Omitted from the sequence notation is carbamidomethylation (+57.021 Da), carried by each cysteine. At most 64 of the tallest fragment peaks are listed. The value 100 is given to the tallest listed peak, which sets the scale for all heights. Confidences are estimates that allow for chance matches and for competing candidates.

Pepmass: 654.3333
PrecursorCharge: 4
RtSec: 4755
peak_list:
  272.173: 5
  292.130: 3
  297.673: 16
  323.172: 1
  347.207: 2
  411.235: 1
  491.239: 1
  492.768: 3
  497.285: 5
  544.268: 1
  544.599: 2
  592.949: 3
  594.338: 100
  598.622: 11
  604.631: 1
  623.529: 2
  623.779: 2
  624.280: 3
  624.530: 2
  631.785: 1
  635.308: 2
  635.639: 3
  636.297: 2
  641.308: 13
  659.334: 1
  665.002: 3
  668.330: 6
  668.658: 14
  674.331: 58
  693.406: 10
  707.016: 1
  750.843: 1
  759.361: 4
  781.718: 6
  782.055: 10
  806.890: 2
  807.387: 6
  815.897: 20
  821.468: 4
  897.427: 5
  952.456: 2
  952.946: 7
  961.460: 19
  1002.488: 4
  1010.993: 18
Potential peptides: {"QHSLPSSEHLGTDGALYQVPPQPR": "fairly high"}
Elemental formula: C114H176N34O37
Error: +4.0 ppm
Bond coverage: 7 of 23
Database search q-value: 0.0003
Protein: NCK-interacting protein with SH3 domain (Nckipsd, Q9ESJ4)
Taxon: Mus musculus
Observed mass: 2613.304 Da
Labelled peaks:
ion	m/z
y2	272.173
y4	497.285
y5	594.338
y5²⁺	297.673
y6	693.406
y6²⁺	347.207
y7	821.468
y7²⁺	411.235
y8²⁺	492.768
b15²⁺	759.361
b16²⁺	815.897
b16³⁺	544.268
b17²⁺	897.427
b17³⁺	598.622
b18²⁺	961.460
b18³⁺	641.308
b19²⁺	1010.993
b19³⁺	674.331
b22³⁺	781.718
b15-NH3²⁺	750.843
b16-H2O²⁺	806.890
b16-NH3²⁺	807.387
b18-H2O²⁺	952.456
b18-NH3²⁺	952.946
b19-NH3²⁺	1002.488
internal YQ	292.130
internal PPQ	323.172
b16³⁺ 13C	544.599
b22³⁺ 13C	782.055

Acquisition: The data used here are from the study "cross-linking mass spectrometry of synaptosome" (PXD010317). The sample under study is from Mus musculus. Experimental condition: run type: fraction series; strain: C57BL/6; material: cerebellum; extract: synaptosome fraction; treatment: DSSO cross-linking; fraction: SCX fraction 19. The digest was prepared with trypsin. Acquisition: CID on LTQ Orbitrap Elite.